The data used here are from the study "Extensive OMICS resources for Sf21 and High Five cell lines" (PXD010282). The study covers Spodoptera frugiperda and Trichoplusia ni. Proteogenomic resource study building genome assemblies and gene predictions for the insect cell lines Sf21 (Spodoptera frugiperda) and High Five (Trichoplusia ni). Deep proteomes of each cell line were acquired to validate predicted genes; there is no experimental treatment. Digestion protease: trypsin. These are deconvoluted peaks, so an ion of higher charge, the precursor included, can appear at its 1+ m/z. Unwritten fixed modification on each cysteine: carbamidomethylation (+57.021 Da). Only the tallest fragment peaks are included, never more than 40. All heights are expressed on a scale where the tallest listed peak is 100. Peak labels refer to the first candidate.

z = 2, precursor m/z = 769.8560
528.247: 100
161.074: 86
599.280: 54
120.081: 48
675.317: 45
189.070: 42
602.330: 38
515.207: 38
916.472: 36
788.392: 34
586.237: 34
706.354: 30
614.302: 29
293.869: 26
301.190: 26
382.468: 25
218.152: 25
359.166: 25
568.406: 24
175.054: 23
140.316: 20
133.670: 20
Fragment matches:
120.081: immonium F
161.074: a2
189.070: b2
218.152: y2
528.247: y4
675.317: y5
788.392: y6
916.472: y7
Rank 1: GMESFAQLFYM[+15.9949]AK
Estimated probability: 0.99
Molecular formula: C70H103N15O20S2
Theoretical neutral mass: 1537.6945 Da
Bonds covered: 6 of 12
Source protein: Beta-hexosaminidase (LOC113498601, A0A7E5W1I2)
Position in protein: 155-167